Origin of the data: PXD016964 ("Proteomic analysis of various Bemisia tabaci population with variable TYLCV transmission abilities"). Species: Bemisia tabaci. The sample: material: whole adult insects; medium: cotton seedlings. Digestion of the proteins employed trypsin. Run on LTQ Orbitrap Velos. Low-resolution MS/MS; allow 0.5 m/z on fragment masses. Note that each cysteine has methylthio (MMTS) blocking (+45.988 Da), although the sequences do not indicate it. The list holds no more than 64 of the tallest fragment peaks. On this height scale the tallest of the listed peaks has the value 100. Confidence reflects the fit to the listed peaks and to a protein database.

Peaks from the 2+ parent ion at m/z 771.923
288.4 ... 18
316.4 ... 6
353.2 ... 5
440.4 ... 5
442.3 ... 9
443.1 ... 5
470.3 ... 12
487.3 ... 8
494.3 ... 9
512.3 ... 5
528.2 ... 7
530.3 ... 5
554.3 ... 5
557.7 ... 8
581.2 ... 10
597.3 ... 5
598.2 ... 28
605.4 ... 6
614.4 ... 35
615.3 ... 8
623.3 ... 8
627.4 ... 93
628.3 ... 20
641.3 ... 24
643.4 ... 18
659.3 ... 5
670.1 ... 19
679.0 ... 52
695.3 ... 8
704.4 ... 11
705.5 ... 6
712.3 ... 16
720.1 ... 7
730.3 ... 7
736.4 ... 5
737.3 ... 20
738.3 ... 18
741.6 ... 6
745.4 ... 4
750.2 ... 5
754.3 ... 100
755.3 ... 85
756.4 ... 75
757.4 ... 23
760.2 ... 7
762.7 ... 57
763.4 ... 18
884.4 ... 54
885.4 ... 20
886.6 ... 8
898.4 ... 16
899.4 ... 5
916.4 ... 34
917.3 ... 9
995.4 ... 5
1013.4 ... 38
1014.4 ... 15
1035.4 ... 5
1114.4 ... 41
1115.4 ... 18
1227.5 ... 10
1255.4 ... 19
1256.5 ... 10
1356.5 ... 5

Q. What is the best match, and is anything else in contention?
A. SVELTEKEPLELR (confidence 99%)

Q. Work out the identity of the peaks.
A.
m/z 557.7: y9(2+)
m/z 614.4: y10(2+)
m/z 627.4: y5
m/z 628.3: y5 13C
m/z 641.3: b6-H2O
m/z 659.3: b6
m/z 679.0: y11(2+)
m/z 756.4: y6
m/z 757.4: y6 13C
m/z 762.7: precursor-H2O(2+)
m/z 884.4: y7
m/z 885.4: y7 13C
m/z 898.4: b8-H2O
m/z 916.4: b8
m/z 917.3: b8 13C
m/z 1013.4: y8
m/z 1014.4: y8 13C
m/z 1114.4: y9
m/z 1115.4: y9 13C
m/z 1227.5: y10
m/z 1255.4: b11
m/z 1256.5: b11 13C
m/z 1356.5: y11